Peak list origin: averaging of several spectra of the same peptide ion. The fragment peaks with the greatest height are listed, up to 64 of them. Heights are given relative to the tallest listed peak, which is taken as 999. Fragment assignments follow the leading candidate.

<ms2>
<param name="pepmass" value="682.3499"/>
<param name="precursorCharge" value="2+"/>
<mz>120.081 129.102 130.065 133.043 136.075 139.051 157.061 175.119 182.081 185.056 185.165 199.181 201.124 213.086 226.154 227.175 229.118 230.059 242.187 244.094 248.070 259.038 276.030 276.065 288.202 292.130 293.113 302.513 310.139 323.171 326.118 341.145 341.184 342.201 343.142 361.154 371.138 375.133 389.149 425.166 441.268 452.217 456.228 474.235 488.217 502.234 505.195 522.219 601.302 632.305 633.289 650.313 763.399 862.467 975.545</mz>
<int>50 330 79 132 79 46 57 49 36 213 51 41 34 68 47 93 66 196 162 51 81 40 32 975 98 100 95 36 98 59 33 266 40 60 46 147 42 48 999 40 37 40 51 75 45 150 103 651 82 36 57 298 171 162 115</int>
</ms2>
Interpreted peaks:
* 182.081 = y1 +Y
* 310.139 = y2 +Q
* 425.166 = y3 +D
* 522.219 = y4 +P
* 650.313 = y5 +K
* 763.399 = y6 +I
* 862.467 = y7 +V
* 975.545 = y8 +L
* 276.065 = b2 +C[Carbamidomethyl]D
* 389.149 = b3 +L
* 502.234 = b4 +L
* 601.302 = b5 +V
* 292.130 = y2-H2O
* 293.113 = y2-NH3
* 505.195 = y4-NH3
* 632.305 = y5-H2O
* 633.289 = y5-NH3
* 371.138 = b3-H2O
* 133.043 = a1
* 248.070 = a2
* 361.154 = a3
* 474.235 = a4
* 199.181 = internal-LL-CO
* 201.124 = internal-DL-CO
* 213.086 = internal-PD
* 226.154 = internal-KP
* 227.175 = internal-LL
* 229.118 = internal-DL
* 242.187 = internal-IK
* 244.094 = internal-DQ
* 341.145 = internal-PDQ
* 341.184 = internal-KPD
* 342.201 = internal-DLL
* 441.268 = internal-DLLV
* 136.075 = Imm-Y
Sequence: C[Carbamidomethyl]DLLVIKPDQY - firm, 99%
Mods: carbamidomethylation on C1; Formula: C61H98N14O19S; Intensity explained: 78%; Species: Escherichia coli

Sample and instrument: The sample comes from Escherichia coli. Precursor fragmentation: HCD.